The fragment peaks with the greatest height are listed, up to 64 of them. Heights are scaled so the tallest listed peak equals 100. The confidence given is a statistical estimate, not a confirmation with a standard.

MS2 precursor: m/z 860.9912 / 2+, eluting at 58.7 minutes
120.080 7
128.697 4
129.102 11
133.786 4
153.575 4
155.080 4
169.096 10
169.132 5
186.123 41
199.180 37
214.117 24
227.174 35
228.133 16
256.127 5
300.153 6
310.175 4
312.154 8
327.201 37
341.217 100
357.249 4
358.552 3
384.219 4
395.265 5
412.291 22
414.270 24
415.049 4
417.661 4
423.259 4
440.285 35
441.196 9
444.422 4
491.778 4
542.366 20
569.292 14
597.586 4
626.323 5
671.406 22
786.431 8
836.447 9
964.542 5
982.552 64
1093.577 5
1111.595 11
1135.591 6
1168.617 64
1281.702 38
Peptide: LINVLGEPVDEKGPIK [99%]
Mods: none
Elemental formula: C78H133N19O24
Monoisotopic mass: 1719.9771 Da
Precursor mass error: -5.4 ppm
Matched intensity: 88%
Backbone bonds with an ion: 11 of 15
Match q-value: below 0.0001
Source protein: ATP synthase subunit beta (atpD, A0A0K2G7Z8)
Location: 96-111
Organism: Nitrospira moscoviensis
Precursor neutral mass: 1719.968 Da
Order not shown by the fragments: P8-V9, P14-K16
Fragment assignments: 129.10 y1-H2O, 155.08 internal GP, 186.12 internal KG, 199.18 a2, 214.12 internal NV, 227.17 b2, 228.13 internal IN, 300.15 internal LGE, 312.15 internal PVD, 327.20 internal INV, 341.22 b3, 357.25 y3, 412.29 a4, 414.27 y4, 423.26 b4-NH3, 440.29 b4, 441.20 internal EPVD, 491.78 y9^2, 542.37 y5, 569.29 internal PVDEK, 671.41 y6, 786.43 y7, 964.54 y9-H2O, 982.55 y9, 1093.58 y10-H2O, 1111.60 y10, 1168.62 y11, 1281.70 y12

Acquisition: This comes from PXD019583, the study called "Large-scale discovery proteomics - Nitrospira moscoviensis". The sample was prepared from Nitrospira moscoviensis. Sample details: run type: fraction series; strain: M-1; genome: NZ_CP011801.1; material: cells; medium: NOB mineral salts medium with nitrite; setting: membrane bioreactor, steady state; extract: soluble protein fraction, high pH reversed-phase fractionated; fraction: high pH fraction 6. The protease used was trypsin. Instrument | Q Exactive.